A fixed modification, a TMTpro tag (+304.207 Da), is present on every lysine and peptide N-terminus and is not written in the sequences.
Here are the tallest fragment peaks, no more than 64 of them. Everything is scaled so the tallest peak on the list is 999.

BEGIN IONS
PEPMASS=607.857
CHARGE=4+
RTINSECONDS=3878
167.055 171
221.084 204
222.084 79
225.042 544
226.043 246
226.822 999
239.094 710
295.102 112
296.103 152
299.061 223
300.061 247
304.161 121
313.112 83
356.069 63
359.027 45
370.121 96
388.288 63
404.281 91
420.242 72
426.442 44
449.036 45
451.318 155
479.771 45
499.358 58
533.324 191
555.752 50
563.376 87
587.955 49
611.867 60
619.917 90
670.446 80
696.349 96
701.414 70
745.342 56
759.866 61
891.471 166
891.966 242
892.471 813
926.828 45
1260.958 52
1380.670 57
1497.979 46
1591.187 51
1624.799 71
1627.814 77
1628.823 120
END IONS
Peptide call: DIPADGDTTIEIKK
Probability: 90%
Chemical formula: C89[13C]21H185N19[15N]6O34 | Monoisotopic mass: 2427.4042 Da | Matched intensity: 10% | Protein match: Uncharacterized protein (Bd3730, Q6MH33) | Measured neutral mass: 2427.399 Da
Fragment ions:
m/z 451.318: y1
m/z 563.376: y4++
m/z 619.917: y5++
m/z 670.446: y6++
m/z 420.242: b1
m/z 533.324: b2
m/z 701.414: b4

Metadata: The sample material stems from Bdellovibrio bacteriovorus HD100. Recorded for this sample: strain: HD100 and K-12 MG1655; material: cell pellet; genotype: wild type; medium: Ca/HEPES buffer. The protease used was trypsin. Recorded on Orbitrap Fusion Lumos.